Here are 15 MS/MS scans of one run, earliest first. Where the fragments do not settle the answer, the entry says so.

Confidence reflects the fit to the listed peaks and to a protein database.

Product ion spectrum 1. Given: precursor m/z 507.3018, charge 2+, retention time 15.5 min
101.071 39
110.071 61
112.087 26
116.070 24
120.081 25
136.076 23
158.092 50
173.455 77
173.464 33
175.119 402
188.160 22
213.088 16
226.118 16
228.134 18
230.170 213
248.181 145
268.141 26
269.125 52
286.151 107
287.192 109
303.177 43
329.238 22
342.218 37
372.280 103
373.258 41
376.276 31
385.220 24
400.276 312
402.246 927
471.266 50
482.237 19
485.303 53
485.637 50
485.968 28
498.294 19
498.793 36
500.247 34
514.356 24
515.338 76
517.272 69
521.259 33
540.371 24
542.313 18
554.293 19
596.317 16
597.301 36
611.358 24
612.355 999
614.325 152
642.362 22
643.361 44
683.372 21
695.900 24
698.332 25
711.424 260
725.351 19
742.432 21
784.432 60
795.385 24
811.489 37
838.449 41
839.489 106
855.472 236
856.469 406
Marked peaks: 175.119 is y1 | 303.177 is y2 | 402.246 is y3 | 517.272 is y4 | 614.325 is y5 | 287.192 is b1 | 400.276 is b2 | 612.355 is b4 | 711.424 is b5 | 839.489 is b6 | 158.092 is y1-NH3 | 286.151 is y2-NH3 | 385.220 is y3-NH3 | 500.247 is y4-NH3 | 597.301 is y5-NH3 | 372.280 is a2 | 811.489 is a6 | 498.294 is precursor-H2O 2+ | 213.088 is int(PN[Deamidated]) | 228.134 is int(VQ) | 101.071 is Imm-Q | 112.087 is Imm-R-NH3 | 230.170 is whole tag
Possible sequences:
  [TMT6plex]-GLPN[Deamidated]VQR	0.99
PTMs: a TMT 6/10/11-plex tag on the N-terminus and deamidation on N4
Share of listed intensity explained: 67%

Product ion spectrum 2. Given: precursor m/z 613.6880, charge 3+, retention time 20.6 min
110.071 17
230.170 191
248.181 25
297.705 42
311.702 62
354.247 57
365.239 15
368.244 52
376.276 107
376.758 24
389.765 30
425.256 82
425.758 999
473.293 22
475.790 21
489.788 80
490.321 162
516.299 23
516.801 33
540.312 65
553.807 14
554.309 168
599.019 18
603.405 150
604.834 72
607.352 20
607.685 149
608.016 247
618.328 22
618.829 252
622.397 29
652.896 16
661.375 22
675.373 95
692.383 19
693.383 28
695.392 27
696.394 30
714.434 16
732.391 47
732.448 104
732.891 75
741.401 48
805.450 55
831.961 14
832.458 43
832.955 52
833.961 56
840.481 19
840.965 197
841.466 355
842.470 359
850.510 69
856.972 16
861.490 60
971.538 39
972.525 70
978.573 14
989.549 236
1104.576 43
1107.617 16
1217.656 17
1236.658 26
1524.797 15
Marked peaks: 376.276 is y1 | 490.321 is y2 | 603.405 is y3 | 732.448 is y4 | 861.490 is y5 | 741.401 is y10 2+ | 978.573 is b6 | 489.788 is b6 2+ | 1107.617 is b7 | 554.309 is b7 2+ | 1236.658 is b8 | 618.829 is b8 2+ | 675.373 is b9 2+ | 732.391 is b10 2+ | 473.293 is y2-NH3 | 714.434 is y4-H2O | 732.891 is y10-NH3 2+ | 607.685 is precursor-H2O 3+ | 608.016 is precursor-NH3 3+ | 230.170 is whole tag
Possible sequences:
  [TMT6plex]-QLESRIEELNK[TMT6plex], carrying a sodium ion in place of a proton (+21.982 Da) at an undetermined site	0.90

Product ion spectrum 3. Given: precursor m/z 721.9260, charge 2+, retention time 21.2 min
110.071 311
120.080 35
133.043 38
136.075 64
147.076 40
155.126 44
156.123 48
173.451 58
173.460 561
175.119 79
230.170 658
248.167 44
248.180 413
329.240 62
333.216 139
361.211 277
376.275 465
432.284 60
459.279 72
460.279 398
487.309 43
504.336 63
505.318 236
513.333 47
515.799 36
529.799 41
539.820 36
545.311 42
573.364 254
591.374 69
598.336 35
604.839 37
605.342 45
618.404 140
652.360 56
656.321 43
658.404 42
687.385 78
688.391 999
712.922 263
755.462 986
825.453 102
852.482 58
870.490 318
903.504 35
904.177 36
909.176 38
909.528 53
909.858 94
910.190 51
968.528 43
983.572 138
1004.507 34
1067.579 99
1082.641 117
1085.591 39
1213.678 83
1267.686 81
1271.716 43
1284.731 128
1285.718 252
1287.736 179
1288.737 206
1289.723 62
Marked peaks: 376.275 is y1 | 505.318 is y2 | 618.404 is y3 | 755.462 is y4 | 870.490 is y5 | 983.572 is y6 | 1082.641 is y7 | 361.211 is b1 | 460.279 is b2 | 573.364 is b3 | 688.391 is b4 | 825.453 is b5 | 1067.579 is b7 | 487.309 is y2-H2O | 852.482 is y5-H2O | 333.216 is a1 | 432.284 is a2 | 712.922 is precursor-H2O 2+ | 110.071 is Imm-H | 230.170 is whole tag
Possible sequences:
  [TMT6plex]-MVIN[Deamidated]HLEK[TMT6plex]	0.99
PTMs: a TMT 6/10/11-plex tag on the N-terminus, deamidation on N4 and a TMT 6/10/11-plex tag on K8
Share of listed intensity explained: 62%

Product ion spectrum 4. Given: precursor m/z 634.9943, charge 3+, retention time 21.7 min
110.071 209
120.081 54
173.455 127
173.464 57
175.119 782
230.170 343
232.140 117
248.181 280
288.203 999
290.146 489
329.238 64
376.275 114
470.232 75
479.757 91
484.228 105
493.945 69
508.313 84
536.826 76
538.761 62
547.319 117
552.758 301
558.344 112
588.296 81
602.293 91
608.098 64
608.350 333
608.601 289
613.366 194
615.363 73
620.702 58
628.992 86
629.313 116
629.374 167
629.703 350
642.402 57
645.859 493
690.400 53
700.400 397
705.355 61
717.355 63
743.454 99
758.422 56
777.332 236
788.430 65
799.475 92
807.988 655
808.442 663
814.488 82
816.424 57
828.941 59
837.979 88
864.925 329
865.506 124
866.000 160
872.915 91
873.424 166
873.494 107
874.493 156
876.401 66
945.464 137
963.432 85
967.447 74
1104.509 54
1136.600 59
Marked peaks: 175.119 is y1 | 290.146 is y2 | 700.400 is y6 | 799.475 is y7 | 717.355 is b4 | 816.424 is b5 | 967.447 is b6 | 1104.509 is b7 | 552.758 is b7 2+ | 602.293 is b8 2+ | 864.925 is b13 2+ | 788.430 is a5 | 628.992 is precursor-H2O 3+ | 629.313 is precursor-NH3 3+ | 110.071 is Imm-H | 230.170 is whole tag
Possible sequences:
  [TMT6plex]-NMQNVEHVPLSLDR with a sodium ion in place of a proton (+21.982 Da) (unlocalised)	0.90

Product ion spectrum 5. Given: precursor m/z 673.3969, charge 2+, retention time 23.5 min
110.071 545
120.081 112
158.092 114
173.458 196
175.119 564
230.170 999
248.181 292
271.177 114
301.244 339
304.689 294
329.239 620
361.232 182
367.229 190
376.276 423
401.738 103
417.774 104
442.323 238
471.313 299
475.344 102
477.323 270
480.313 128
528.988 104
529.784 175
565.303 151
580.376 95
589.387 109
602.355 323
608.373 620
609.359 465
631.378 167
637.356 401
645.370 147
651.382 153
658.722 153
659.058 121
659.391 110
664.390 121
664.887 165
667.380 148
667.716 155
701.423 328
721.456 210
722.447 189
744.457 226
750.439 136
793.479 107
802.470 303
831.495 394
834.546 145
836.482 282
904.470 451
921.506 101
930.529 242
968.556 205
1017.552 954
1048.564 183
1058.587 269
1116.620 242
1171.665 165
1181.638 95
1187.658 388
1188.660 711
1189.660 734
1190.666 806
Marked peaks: 175.119 is y1 | 645.370 is y5 | 904.470 is y7 | 1017.552 is y8 | 329.239 is b1 | 442.323 is b2 | 602.355 is b3 | 701.423 is b4 | 802.470 is b5 | 930.529 is b6 | 1058.587 is b7 | 1171.665 is b8 | 158.092 is y1-NH3 | 271.177 is y2-NH3 | 301.244 is a1 | 664.390 is precursor-H2O 2+ | 664.887 is precursor-NH3 2+ | 230.170 is whole tag
Possible sequences:
  [TMT6plex]-VLC[Carbamidomethyl]VTQQLR	0.99
PTMs: a TMT 6/10/11-plex tag on the N-terminus and carbamidomethylation on C3
Share of listed intensity explained: 36%

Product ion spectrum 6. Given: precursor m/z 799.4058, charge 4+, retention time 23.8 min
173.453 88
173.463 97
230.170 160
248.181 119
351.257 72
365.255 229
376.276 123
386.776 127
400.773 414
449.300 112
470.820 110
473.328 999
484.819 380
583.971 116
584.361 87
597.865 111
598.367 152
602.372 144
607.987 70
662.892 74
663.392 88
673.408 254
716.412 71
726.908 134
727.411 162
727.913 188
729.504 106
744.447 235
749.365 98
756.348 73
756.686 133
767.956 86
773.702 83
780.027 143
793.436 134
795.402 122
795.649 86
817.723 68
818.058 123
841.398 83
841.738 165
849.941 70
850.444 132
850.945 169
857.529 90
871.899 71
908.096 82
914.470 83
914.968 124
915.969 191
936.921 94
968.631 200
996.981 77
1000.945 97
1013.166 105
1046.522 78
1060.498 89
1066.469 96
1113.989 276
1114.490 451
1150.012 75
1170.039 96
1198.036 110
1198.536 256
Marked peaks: 376.276 is y1 | 473.328 is y2 | 602.372 is y3 | 673.408 is y4 | 744.447 is y5 | 857.529 is y6 | 871.899 is y13 2+ | 1000.945 is y15 2+ | 1113.989 is y17 2+ | 1198.036 is y19 2+ | 729.504 is b3 | 365.255 is b3 2+ | 400.773 is b4 2+ | 449.300 is b5 2+ | 968.631 is b6 | 484.819 is b6 2+ | 597.865 is b8 2+ | 726.908 is b10 2+ | 849.941 is b12 2+ | 914.470 is b13 2+ | 584.361 is y3-H2O | 230.170 is whole tag | 598.367 is b8 2+ isotope | 727.411 is b10 2+ isotope | 727.913 is b10 2+ 2nd isotope | 850.444 is b12 2+ isotope | 850.945 is b12 2+ 2nd isotope | 914.968 is b13 2+ isotope | 1114.490 is y17 2+ isotope | 1198.536 is y19 2+ isotope
Possible sequences:
  [TMT6plex]-K[TMT6plex]AAAPAPEEEMDEC[Carbamidomethyl]EQALAAEPK[TMT6plex] plus a sodium ion in place of a proton (+21.982 Da), site not determined	0.90

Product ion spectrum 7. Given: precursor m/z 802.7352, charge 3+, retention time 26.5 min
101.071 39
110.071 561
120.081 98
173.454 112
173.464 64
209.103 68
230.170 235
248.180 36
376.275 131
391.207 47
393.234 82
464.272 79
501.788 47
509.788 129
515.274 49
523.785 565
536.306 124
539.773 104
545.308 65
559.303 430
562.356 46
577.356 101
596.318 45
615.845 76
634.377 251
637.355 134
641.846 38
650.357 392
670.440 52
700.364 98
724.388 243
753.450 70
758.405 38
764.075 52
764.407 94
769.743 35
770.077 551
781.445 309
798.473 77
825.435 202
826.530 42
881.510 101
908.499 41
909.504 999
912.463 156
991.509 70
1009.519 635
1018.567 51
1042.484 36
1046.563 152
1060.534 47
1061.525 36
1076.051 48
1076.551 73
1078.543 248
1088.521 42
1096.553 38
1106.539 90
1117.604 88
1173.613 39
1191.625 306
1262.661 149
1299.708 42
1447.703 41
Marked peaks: 376.275 is y1 | 536.306 is y2 | 637.355 is y3 | 724.388 is y4 | 825.435 is y5 | 912.463 is y6 | 1009.519 is y7 | 393.234 is b1 | 464.272 is b2 | 577.356 is b3 | 634.377 is b4 | 781.445 is b5 | 909.504 is b6 | 1046.563 is b7 | 523.785 is b7 2+ | 1117.604 is b8 | 559.303 is b8 2+ | 615.845 is b9 2+ | 991.509 is y7-H2O | 1078.543 is y8-H3PO4 | 539.773 is y8-H3PO4 2+ | 1191.625 is y9-H3PO4 | 596.318 is y9-H3PO4 2+ | 1262.661 is y10-H3PO4 | 700.364 is y11-H3PO4 2+ | 515.274 is b7-NH3 2+ | 1299.708 is b10-H3PO4 | 650.357 is b10-H3PO4 2+ | 753.450 is a5 | 881.510 is a6 | 1018.567 is a7 | 770.077 is precursor-H3PO4 3+ | 209.103 is int(HA) | 101.071 is Imm-Q | 110.071 is Imm-H | 120.081 is Imm-F | 230.170 is whole tag
Possible sequences:
  [TMT6plex]-YALGFQHALS[Phospho]PSTSTC[Carbamidomethyl]K[TMT6plex]	0.99
PTMs: a TMT 6/10/11-plex tag on the N-terminus, phosphorylation on S10, carbamidomethylation on C16 and a TMT 6/10/11-plex tag on K17
Share of listed intensity explained: 84%

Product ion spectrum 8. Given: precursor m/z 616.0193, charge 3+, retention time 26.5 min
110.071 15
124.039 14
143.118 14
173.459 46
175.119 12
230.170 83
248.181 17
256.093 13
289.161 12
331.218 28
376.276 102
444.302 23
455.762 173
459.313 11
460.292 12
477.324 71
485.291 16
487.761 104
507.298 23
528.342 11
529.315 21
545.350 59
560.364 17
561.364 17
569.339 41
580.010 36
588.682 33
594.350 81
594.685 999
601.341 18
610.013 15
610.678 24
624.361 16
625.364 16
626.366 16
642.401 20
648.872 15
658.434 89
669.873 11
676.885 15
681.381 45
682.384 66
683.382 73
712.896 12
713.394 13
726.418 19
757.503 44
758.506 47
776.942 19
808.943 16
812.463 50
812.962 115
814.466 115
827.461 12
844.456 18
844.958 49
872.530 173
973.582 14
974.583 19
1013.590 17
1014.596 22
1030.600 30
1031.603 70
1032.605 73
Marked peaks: no ion series assigned
Possible sequences: no confident match

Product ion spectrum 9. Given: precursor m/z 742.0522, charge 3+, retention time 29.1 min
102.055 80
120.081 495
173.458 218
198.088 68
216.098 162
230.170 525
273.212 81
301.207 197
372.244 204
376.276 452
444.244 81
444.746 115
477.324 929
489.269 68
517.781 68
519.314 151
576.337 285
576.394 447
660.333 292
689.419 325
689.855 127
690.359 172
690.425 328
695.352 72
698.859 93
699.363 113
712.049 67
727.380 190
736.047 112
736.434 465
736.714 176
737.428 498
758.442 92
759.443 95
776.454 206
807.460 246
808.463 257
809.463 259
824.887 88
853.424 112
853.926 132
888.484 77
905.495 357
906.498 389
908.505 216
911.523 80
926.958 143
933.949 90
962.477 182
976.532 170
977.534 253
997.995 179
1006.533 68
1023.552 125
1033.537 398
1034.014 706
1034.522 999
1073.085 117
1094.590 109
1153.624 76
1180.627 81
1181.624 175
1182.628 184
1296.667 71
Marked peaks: no ion series assigned
Possible sequences: no peptide assigned

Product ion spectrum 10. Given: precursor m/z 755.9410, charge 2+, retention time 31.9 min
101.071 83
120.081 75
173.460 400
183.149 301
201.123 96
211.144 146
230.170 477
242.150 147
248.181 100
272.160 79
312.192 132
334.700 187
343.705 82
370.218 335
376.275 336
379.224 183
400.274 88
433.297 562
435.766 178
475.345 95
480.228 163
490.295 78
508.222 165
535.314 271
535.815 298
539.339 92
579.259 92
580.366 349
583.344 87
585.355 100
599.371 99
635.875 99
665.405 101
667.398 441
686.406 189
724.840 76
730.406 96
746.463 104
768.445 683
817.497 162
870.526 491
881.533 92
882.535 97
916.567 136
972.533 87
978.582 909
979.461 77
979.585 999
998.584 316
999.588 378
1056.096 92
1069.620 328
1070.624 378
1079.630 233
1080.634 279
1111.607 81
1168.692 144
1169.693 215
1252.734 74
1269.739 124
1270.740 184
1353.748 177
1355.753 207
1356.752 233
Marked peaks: 539.339 is y2 | 1111.607 is y7 | 400.274 is b2 | 599.371 is b4 | 730.406 is b5 | 972.533 is b7 | 665.405 is b8 2+ | 101.071 is Imm-Q | 230.170 is whole tag
Possible sequences:
  [TMT6plex]-GIAQMLEK[TMT6plex]Y	0.50

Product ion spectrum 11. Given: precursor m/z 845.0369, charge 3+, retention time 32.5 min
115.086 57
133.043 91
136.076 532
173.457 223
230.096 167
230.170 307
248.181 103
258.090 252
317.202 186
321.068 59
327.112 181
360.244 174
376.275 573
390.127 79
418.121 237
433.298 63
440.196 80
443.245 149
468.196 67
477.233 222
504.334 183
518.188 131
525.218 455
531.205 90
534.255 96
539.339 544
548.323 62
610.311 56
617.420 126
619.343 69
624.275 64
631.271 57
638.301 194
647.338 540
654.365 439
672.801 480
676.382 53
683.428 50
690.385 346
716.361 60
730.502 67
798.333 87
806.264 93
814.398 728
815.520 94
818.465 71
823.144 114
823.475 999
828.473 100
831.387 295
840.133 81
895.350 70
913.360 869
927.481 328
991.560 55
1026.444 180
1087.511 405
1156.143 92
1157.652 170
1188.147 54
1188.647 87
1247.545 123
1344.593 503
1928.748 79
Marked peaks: 376.275 is y1 | 539.339 is y2 | 654.365 is y3 | 814.398 is y4 | 927.481 is y5 | 1087.511 is y6 | 1247.545 is y7 | 624.275 is y7 2+ | 1344.593 is y8 | 672.801 is y8 2+ | 317.202 is b1 | 477.233 is b2 | 534.255 is b3 | 647.338 is b4 | 798.333 is b5 | 913.360 is b6 | 1026.444 is b7 | 895.350 is b6-H2O | 619.343 is a4 | 230.096 is int(PC[Carbamidomethyl]-CO) | 258.090 is int(PC[Carbamidomethyl]) | 321.068 is int(C[Carbamidomethyl]C[Carbamidomethyl]) | 418.121 is int(PC[Carbamidomethyl]C[Carbamidomethyl]) | 531.205 is int(PC[Carbamidomethyl]C[Carbamidomethyl]L) | 806.264 is int(PC[Carbamidomethyl]C[Carbamidomethyl]LC[Carbamidomethyl]D) | 133.043 is Imm-C(cam) | 136.076 is Imm-Y | 230.170 is whole tag
Possible sequences:
  [TMT6plex]-SC[Carbamidomethyl]GLC[Trioxidation]DLYPC[Carbamidomethyl]C[Carbamidomethyl]LC[Carbamidomethyl]DYK[TMT6plex]	0.90
PTMs: a TMT 6/10/11-plex tag on the N-terminus, carbamidomethylation on C2, trioxidation on C5, carbamidomethylation on C10, carbamidomethylation on C11, carbamidomethylation on C13 and a TMT 6/10/11-plex tag on K16
Share of listed intensity explained: 61%

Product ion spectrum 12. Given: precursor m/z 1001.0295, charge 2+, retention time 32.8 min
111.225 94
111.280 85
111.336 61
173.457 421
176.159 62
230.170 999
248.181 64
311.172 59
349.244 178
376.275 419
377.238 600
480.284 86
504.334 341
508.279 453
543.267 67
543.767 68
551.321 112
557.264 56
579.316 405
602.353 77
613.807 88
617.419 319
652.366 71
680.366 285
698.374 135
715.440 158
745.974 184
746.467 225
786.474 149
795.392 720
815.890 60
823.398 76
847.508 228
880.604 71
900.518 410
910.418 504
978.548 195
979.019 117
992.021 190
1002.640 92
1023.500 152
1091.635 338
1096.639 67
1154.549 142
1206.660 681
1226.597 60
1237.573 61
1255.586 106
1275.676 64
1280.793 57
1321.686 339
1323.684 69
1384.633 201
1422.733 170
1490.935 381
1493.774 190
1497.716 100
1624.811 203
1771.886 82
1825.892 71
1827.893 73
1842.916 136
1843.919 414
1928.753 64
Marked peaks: 376.275 is y1 | 504.334 is y2 | 617.419 is y3 | 746.467 is y4 | 847.508 is y5 | 978.548 is y6 | 1091.635 is y7 | 1206.660 is y8 | 1321.686 is y9 | 1422.733 is y10 | 1493.774 is y11 | 1624.811 is y12 | 377.238 is b1 | 508.279 is b2 | 579.316 is b3 | 680.366 is b4 | 795.392 is b5 | 910.418 is b6 | 1023.500 is b7 | 1154.549 is b8 | 1255.586 is b9 | 1384.633 is b10 | 1497.716 is b11 | 1237.573 is b9-H2O | 349.244 is a1 | 480.284 is a2 | 551.321 is a3 | 652.366 is a4 | 992.021 is precursor-H2O 2+ | 230.170 is whole tag
Possible sequences:
  [TMT6plex]-FMATN[Deamidated]DLMTELQK[TMT6plex]	0.99
PTMs: a TMT 6/10/11-plex tag on the N-terminus, deamidation on N5 and a TMT 6/10/11-plex tag on K13
Share of listed intensity explained: 68%

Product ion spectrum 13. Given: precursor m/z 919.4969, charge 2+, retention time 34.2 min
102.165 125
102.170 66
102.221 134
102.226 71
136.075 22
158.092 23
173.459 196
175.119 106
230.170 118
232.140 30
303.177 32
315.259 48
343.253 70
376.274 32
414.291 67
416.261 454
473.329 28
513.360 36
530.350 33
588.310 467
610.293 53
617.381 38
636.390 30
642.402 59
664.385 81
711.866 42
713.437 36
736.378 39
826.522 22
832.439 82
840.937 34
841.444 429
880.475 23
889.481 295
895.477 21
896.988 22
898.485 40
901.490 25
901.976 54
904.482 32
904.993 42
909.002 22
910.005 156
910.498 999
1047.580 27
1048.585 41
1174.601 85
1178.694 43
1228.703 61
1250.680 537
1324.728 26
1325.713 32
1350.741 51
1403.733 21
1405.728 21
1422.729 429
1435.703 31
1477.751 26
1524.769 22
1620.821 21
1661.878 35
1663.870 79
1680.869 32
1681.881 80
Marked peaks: 175.119 is y1 | 232.140 is y2 | 303.177 is y3 | 416.261 is y4 | 588.310 is y6 | 1174.601 is y12 | 343.253 is b1 | 414.291 is b2 | 513.360 is b3 | 664.385 is b4 | 1250.680 is b10 | 1422.729 is b12 | 1663.870 is b15 | 158.092 is y1-NH3 | 315.259 is a1 | 636.390 is a4 | 230.170 is whole tag
Possible sequences:
  [TMT6plex]-LAVEALSSLDGDLAGR, carrying a sodium ion in place of a proton (+21.982 Da) at an undetermined site	0.90

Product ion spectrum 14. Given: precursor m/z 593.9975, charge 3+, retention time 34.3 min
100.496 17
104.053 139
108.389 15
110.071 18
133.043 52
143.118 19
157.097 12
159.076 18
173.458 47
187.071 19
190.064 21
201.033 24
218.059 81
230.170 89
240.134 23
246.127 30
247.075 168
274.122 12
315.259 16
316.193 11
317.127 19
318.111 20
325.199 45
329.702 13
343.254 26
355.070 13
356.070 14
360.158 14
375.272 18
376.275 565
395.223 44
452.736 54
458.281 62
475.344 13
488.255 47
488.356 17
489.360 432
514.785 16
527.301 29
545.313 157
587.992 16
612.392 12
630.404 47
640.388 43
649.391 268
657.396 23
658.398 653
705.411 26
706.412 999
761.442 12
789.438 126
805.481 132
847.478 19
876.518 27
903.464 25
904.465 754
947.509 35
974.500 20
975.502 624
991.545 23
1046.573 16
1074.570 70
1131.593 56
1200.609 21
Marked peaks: 376.275 is y1 | 489.360 is y2 | 649.391 is y3 | 325.199 is y3 2+ | 706.412 is y4 | 805.481 is y5 | 876.518 is y6 | 991.545 is y7 | 343.254 is b1 | 458.281 is b2 | 545.313 is b3 | 658.398 is b4 | 789.438 is b5 | 904.465 is b6 | 975.502 is b7 | 1074.570 is b8 | 1131.593 is b9 | 527.301 is b3-H2O | 640.388 is b4-H2O | 315.259 is a1 | 630.404 is a4 | 761.442 is a5 | 947.509 is a7 | 1046.573 is a8 | 587.992 is precursor-H2O 3+ | 157.097 is int(VG) | 159.076 is int(N[Deamidated]A-CO) | 187.071 is int(N[Deamidated]A) | 190.064 is int(GC[Carbamidomethyl]-CO) | 218.059 is int(GC[Carbamidomethyl]) | 246.127 is int(C[Carbamidomethyl]L-CO) | 247.075 is int(MN[Deamidated]) | 274.122 is int(C[Carbamidomethyl]L) | 317.127 is int(VGC[Carbamidomethyl]) | 318.111 is int(MN[Deamidated]A) | 360.158 is int(LMN[Deamidated]) | 104.053 is Imm-M | 133.043 is Imm-C(cam) | 230.170 is whole tag
Possible sequences:
  [TMT6plex]-IDSLMN[Deamidated]AVGC[Carbamidomethyl]LK[TMT6plex]	0.99
PTMs: a TMT 6/10/11-plex tag on the N-terminus, deamidation on N6, carbamidomethylation on C10 and a TMT 6/10/11-plex tag on K12
Share of listed intensity explained: 91%

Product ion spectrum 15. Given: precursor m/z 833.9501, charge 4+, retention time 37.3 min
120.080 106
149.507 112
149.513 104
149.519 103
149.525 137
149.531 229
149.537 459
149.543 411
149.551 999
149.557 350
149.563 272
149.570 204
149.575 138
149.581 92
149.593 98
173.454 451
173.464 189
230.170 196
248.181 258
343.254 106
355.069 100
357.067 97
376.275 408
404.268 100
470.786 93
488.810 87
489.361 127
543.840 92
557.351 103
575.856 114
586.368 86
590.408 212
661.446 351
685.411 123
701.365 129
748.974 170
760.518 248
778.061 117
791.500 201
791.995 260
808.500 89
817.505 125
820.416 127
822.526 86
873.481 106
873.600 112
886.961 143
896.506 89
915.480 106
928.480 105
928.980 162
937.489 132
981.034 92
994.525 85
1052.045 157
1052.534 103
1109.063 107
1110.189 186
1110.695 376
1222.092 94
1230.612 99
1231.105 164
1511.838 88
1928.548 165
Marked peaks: 376.275 is y1 | 489.361 is y2 | 590.408 is y3 | 661.446 is y4 | 760.518 is y5 | 873.600 is y6 | 470.786 is b4 2+ | 575.856 is b6 2+ | 886.961 is b11 2+ | 937.489 is b12 2+ | 701.365 is b14 3+ | 1109.063 is b15 2+ | 1230.612 is b17 2+ | 928.480 is b12-H2O 2+ | 928.980 is b12-NH3 2+ | 1222.092 is b17-NH3 2+ | 120.080 is Imm-F | 230.170 is whole tag | 1231.105 is b17 2+ isotope
Possible sequences:
  [TMT6plex]-K[TMT6plex]ESHPLAFEC[Carbamidomethyl]DTLDN[Deamidated]NEIVATIK[TMT6plex]	0.50
  [TMT6plex]-K[TMT6plex]ESHPLAFEC[Carbamidomethyl]DTLDNNEIVATIK[TMT6plex] via the M+1 peak	0.10
  [TMT6plex]-K[TMT6plex]ESHPLAFEC[Carbamidomethyl]DTLDNN[Deamidated]EIVATIK[TMT6plex]	0.10

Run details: The sample was taken from Homo sapiens. The sample: material: sperm from semen; clinical group: normal. Proteins were digested with trypsin. The fragmentation method was HCD, and the measurements were made on Orbitrap Fusion.